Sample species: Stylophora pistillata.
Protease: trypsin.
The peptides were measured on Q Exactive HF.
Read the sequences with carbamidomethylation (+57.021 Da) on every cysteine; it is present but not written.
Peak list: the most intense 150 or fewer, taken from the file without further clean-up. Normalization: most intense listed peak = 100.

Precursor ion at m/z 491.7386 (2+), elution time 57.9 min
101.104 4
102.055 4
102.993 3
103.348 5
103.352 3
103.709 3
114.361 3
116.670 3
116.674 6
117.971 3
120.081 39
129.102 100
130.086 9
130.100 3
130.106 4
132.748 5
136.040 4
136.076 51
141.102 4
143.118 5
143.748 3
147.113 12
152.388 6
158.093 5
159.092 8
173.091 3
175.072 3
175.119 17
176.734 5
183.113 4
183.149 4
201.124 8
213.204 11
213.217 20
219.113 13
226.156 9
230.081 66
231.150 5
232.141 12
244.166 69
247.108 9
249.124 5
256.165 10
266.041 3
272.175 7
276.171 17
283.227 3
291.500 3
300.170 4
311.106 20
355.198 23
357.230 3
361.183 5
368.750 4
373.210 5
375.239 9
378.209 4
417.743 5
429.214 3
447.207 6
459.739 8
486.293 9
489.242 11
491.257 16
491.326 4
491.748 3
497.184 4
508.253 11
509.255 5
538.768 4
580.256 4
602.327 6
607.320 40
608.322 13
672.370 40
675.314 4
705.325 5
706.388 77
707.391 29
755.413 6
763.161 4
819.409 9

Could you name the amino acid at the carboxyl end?
Lysine, i.e. K.

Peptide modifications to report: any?
Yes, namely oxidation on M2.

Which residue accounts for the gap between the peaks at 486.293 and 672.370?
The residue mass of tryptophan (W) is 186.079, which matches the gap of 186.077.

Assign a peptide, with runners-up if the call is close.
YM[Oxidation]WIEPK
Confidence: 99%

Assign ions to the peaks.
102.055,E immonium
129.102,y1-H2O
130.086,y1-NH3
130.106,y1-H2O isotope
136.076,Y immonium
147.113,y1
159.092,W immonium
226.156,y2-H2O
244.166,y2
247.108,b2-CH4SO
311.106,b2
355.198,y3-H2O
373.210,y3
429.214,internal WIE
447.207,internal M[Oxidation]WI
459.739,p-CH4SO++
486.293,y4
497.184,b3
672.370,y5
675.314,b5-CH4SO
755.413,y6-CH4SO
819.409,y6